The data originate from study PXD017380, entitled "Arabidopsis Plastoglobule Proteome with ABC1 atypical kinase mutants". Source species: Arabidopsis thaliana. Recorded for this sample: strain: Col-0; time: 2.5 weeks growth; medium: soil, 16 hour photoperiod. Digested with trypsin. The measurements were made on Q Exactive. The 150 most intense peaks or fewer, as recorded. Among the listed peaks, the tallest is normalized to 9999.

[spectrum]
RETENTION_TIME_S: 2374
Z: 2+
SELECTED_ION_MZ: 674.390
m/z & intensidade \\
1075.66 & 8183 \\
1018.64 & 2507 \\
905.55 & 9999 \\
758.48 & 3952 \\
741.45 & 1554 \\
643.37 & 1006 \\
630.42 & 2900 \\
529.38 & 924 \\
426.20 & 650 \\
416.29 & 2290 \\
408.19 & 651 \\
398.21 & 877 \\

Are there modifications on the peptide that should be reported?
No.

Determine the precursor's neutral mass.
1346.765 Da, the result of (m/z minus 1.00728) times 2.

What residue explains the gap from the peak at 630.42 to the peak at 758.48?
The spacing comes out at 128.06. That corresponds to glutamine (Q), residue mass 128.06.

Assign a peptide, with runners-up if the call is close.
NGTGLFQTIVGLK, probability 0.99

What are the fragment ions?
y8 (905.55), y10 (1075.66), y7 (758.48), y6 (630.42), y9 (1018.64), y4 (416.29), y7-NH3 (741.45), b5-NH3 (426.20)